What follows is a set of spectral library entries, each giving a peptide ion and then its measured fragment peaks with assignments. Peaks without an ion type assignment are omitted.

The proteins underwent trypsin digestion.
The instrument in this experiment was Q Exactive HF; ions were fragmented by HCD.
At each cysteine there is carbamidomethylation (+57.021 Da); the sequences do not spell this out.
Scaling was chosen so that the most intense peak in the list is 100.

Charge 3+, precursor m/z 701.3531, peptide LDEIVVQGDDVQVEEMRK
[101.07:15] = Imm-Q
[102.06:11] = Imm-E
[129.10:12] = y1-H2O
[147.11:9] = y1
[171.15:23] = VV-CO internal
[185.16:11] = IV-CO internal
[186.09:11] = QG internal
[199.14:8] = VV internal
[201.12:35] = a2
[211.11:11] = b2-H2O
[213.16:16] = IV internal
[215.14:12] = EI-CO internal
[217.08:9] = DE-CO internal
[225.12:9] = EI-H2O internal
[228.13:20] = VQ internal
[229.12:81] = b2
[243.13:14] = EI internal
[245.08:28] = DE internal
[288.08:10] = GDD internal
[327.20:10] = VVQ internal
[330.16:9] = a3
[342.20:12] = EIV internal
[358.16:100] = b3
[434.25:16] = y3
[443.25:13] = a4
[457.23:23] = DEIV internal
[471.24:22] = b4
[563.29:11] = y4
[653.31:22] = y11++
[692.34:38] = y5
[708.33:18] = y12-H2O++
[708.82:45] = y12-NH3++
[717.34:32] = y12++
[766.86:32] = y13++
[767.37:40] = y13++ 13C
[791.40:34] = y6
[816.40:28] = y14++
[919.46:31] = y7
[1018.53:17] = y8
[1305.61:43] = y11
[1433.67:13] = y12
Chance of being right: 99%

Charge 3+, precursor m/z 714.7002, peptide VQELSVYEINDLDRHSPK
[129.10:16] = y1-H2O
[130.09:6] = y1-NH3
[136.08:28] = Imm-Y
[147.11:14] = y1
[200.14:8] = a2
[211.11:53] = b2-NH3
[215.14:16] = EL-CO internal
[226.15:13] = y2-H2O
[228.13:100] = b2
[240.10:9] = QE-H2O internal
[243.13:8] = EL internal
[244.16:70] = y2
[258.11:23] = QE internal
[293.11:18] = YE internal
[312.15:17] = ELS-H2O internal
[330.16:7] = ELS internal
[331.20:21] = y3
[340.15:6] = b3-NH3
[357.18:53] = b3
[479.21:9] = SVYE internal
[597.81:10] = y10++
[624.36:31] = y5
[653.33:8] = y11-H2O++
[662.33:11] = y11++
[662.84:12] = y11++ 13C
[734.86:11] = y12-H2O++
[739.38:8] = y6
[743.87:45] = y12++
[793.40:25] = y13++
[827.91:16] = y14-H2O++
[836.91:63] = y14++
[852.47:21] = y7
[884.45:10] = y15-H2O++
[893.46:48] = y15++
[948.97:38] = y16-H2O++
[957.98:80] = y16++
[967.49:12] = y8
[1013.49:18] = y17-NH3++
[1022.01:8] = y17++
[1081.53:36] = y9
[1194.62:23] = y10
[1323.66:17] = y11
[1486.72:20] = y12
[1672.81:7] = y14
Chance of being right: 99%

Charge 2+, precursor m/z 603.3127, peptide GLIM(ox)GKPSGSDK
[129.10:53] = y1-H2O
[130.09:20] = y1-NH3
[143.12:77] = a2
[147.11:29] = y1
[171.11:23] = b2
[261.13:13] = IM(ox) internal
[284.20:26] = b3
[333.16:17] = M(ox)GK internal
[429.72:25] = y9-CH4SO++
[444.17:10] = PSGSD internal
[461.72:46] = y9++
[486.26:29] = y10-CH4SO++
[518.26:36] = y10++
[571.32:35] = parent-CH4SO++
[571.82:38] = parent-CH4SO++ 13C
[590.28:100] = y6
[718.37:10] = y7
[775.39:62] = y8
[922.43:37] = y9
[971.51:12] = y10-CH4SO
Chance of being right: 99%